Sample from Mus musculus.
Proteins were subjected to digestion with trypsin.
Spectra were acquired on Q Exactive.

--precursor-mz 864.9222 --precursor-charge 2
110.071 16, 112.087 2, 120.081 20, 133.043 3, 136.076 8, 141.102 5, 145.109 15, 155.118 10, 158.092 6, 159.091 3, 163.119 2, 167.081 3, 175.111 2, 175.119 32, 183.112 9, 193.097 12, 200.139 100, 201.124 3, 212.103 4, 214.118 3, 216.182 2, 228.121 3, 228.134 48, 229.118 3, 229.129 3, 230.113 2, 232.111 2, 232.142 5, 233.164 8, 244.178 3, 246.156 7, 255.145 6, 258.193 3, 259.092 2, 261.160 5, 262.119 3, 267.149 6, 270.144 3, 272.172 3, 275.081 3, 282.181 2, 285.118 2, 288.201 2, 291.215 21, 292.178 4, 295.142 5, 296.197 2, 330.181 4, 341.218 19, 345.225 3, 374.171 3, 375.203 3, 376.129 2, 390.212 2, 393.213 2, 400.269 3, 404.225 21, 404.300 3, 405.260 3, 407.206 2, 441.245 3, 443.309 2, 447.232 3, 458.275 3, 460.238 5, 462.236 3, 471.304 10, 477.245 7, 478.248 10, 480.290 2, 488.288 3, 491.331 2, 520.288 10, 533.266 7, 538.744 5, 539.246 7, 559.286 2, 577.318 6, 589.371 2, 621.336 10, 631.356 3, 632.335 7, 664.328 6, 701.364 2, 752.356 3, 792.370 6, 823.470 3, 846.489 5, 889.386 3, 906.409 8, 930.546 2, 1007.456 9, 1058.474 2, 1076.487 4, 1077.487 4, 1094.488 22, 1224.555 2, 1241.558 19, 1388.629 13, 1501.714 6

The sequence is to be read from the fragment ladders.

Precursor m/z 864.9222 at 2+ works out to 1727.830 Da neutral mass.

y-ion ladder, read starting at the C-terminus, from H2O plus a proton (19.018):
y1 175.119: +156.101 = R
y2 246.156: +71.037 = A
y4 404.225: +158.069 = perhaps A + S, or G + T (order unknown)
y5 533.266: +129.041 = E
y6 632.335: +99.069 = V
y7 792.370: +160.035 = C(+57.02)
y8 906.409: +114.039 = N
y9 1007.456: +101.047 = T
y10 1094.488: +87.032 = S
y11 1241.558: +147.070 = F
y12 1388.629: +147.071 = F
y13 1501.714: +113.085 = L/I
Last y -> MH+ (whole peptide): 227.12 = perhaps A + R, or L/I + N, or Q + V (order unknown)

b series | from N-terminus | start H+ (1.007):
b2 228.134: +227.127 = perhaps A + R, or L/I + N, or Q + V (order unknown)
b3 341.218: +113.084 = L/I
b4 488.288: +147.070 = F

These singly charged ions give only part of the sequence: (227.127 Da)LFFSTNC(+57.02)VE(158.069 Da)AR. L is written for L/I.

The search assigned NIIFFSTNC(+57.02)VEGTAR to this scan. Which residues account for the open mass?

Gap 227.127 -> NI (227.127)
Gap 158.069 -> GT (158.069)
The whole peptide comes to 1727.830 Da, against 1727.830 measured.

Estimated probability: 0.99
Peak assignments:
* 112.087 = immonium R-NH3
* 120.081 = immonium F
* 133.043 = immonium C(cam)
* 158.092 = y1-NH3
* 175.119 = y1
* 200.139 = a2
* 201.124 = int VE-CO
* 212.103 = int GTA-H2O
* 228.134 = b2
* 229.118 = int VE
* 229.129 = y2-NH3
* 230.113 = int GTA
* 233.164 = int IF-CO
* 246.156 = y2
* 261.160 = int IF
* 267.149 = int FF-CO
* 275.081 = int NC(+57.02)
* 295.142 = int FF
* 330.181 = y3-NH3
* 341.218 = b3
* 376.129 = int TNC(+57.02)
* 404.225 = y4
* 488.288 = b4
* 533.266 = y5
* 538.744 = y10-H2O(2+)
* 539.246 = y10-H2O(2+) 13C
* 632.335 = y6
* 792.370 = y7
* 889.386 = y8-NH3
* 906.409 = y8
* 1007.456 = y9
* 1076.487 = y10-H2O
* 1077.487 = y10-H2O 13C
* 1094.488 = y10
* 1241.558 = y11
* 1388.629 = y12
* 1501.714 = y13